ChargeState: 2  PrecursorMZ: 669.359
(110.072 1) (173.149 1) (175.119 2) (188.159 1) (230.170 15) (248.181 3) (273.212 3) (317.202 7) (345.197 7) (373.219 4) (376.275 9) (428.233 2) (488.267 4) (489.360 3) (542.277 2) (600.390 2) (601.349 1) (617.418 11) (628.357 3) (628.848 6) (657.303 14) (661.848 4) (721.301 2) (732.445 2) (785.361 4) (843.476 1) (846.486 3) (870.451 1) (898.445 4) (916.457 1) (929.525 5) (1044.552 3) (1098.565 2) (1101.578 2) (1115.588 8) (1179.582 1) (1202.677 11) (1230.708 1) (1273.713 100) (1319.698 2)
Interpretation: [+229.1629]-DM[+15.9949]NDQLK[+229.1629] (confidence 0.99)
PTMs: a TMT 6/10/11-plex tag on the N-terminus, oxidation on M2 and a TMT 6/10/11-plex tag on K7
Molecular formula: C50[13C]8H98N12[15N]2O19S
Cleavages seen: 6 of 6
Fragment ions:
376.275: y1
489.360: y2
617.418: y3
732.445: y4
846.486: y5
345.197: b1
721.301: b4
600.390: y3-NH3
929.525: y6-CH4SO
428.233: b2-CH4SO
542.277: b3-CH4SO
657.303: b4-CH4SO
785.361: b5-CH4SO
898.445: b6-CH4SO
317.202: a1
230.170: tag ion

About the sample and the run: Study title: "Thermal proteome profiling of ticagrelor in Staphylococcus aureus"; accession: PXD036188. The sample analysed here came from Staphylococcus aureus. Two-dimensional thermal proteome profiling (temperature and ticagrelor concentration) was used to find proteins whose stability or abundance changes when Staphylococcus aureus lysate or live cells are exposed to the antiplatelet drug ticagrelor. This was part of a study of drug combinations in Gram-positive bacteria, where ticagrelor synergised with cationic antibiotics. Protease used: trypsin. Data were collected on Q Exactive.